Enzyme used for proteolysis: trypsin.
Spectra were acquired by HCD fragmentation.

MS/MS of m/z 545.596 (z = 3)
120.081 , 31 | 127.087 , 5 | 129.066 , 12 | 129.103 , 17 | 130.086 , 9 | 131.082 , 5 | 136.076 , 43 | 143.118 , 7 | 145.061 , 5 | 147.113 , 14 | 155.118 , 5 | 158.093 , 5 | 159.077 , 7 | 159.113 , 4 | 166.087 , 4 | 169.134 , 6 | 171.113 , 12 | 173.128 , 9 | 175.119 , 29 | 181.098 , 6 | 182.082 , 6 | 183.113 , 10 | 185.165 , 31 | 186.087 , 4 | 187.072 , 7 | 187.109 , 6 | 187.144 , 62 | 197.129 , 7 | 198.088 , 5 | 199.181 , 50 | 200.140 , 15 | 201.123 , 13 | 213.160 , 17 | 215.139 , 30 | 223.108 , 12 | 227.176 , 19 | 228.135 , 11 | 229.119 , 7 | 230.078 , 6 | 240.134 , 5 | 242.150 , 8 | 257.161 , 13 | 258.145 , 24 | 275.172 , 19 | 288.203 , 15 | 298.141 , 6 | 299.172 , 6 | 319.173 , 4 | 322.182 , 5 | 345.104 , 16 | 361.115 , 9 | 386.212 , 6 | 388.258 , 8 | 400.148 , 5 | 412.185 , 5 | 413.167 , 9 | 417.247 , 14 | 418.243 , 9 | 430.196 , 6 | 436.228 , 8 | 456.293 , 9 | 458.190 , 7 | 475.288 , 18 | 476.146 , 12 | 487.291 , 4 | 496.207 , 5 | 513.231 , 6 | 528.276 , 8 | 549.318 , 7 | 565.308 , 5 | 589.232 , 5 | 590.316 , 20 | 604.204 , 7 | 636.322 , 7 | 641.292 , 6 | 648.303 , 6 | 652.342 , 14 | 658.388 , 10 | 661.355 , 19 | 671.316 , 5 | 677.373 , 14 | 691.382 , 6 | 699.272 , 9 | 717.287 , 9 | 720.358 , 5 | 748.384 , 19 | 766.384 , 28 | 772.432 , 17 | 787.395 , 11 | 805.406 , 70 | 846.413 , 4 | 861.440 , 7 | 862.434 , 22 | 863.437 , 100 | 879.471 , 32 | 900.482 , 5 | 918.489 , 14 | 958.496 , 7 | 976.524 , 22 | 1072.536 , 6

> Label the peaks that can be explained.
| m/z | ion |
|---|---|
| 129.066 | b2 |
| 129.103 | y1-H2O |
| 130.086 | y1-NH3 |
| 147.113 | y1 |
| 230.078 | int GGD |
| 257.161 | y2-H2O |
| 258.145 | y2-NH3 |
| 275.172 | y2 |
| 345.104 | int GGDD |
| 388.258 | y3 |
| 475.288 | y4 |
| 590.316 | y5 |
| 604.204 | b7 |
| 661.355 | y6 |
| 699.272 | b8-H2O |
| 717.287 | b8 |
| 748.384 | y7 |
| 787.395 | y8-H2O |
| 805.406 | y8 |
| 900.482 | y9-H2O |
| 918.489 | y9 |

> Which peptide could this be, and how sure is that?
GAMGGDDLLGSADSIQK
Probability correct: 0.99

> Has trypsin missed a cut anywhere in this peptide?
Zero.

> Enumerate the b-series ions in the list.
b2, b7 and b8.